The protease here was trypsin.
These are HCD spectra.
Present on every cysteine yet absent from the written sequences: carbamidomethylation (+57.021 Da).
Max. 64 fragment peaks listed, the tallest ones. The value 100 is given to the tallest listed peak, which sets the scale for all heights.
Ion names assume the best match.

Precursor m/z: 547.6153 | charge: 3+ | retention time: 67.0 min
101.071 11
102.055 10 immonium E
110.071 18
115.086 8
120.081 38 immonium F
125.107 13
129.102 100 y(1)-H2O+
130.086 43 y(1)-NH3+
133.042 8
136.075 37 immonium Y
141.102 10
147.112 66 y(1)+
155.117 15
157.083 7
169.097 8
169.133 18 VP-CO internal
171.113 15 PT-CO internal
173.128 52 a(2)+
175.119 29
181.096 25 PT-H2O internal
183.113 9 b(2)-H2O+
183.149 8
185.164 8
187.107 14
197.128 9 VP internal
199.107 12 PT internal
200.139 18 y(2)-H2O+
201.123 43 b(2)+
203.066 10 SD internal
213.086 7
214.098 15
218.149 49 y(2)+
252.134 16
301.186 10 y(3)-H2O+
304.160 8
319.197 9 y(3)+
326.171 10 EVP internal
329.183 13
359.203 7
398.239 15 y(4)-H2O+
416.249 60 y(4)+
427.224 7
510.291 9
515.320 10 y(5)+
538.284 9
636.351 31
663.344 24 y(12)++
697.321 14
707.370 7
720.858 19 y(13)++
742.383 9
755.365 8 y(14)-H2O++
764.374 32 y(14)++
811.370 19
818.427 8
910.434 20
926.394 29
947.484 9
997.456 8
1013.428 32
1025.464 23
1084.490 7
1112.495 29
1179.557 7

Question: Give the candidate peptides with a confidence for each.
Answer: LSDGSAYRFEVPTAK (0.99)

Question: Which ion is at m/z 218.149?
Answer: m/z 218.149 = y(2)+; the last 2 residues (AK), charge 1+.

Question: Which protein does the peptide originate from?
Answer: COMM domain-containing protein 5 (COMMD5, Q9GZQ3), residues 182 to 196.

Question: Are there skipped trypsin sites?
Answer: Missed cleavages: 1; C-terminal to R8.

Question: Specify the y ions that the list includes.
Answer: y1, y2, y3, y4, y5, y12, y13 and y14.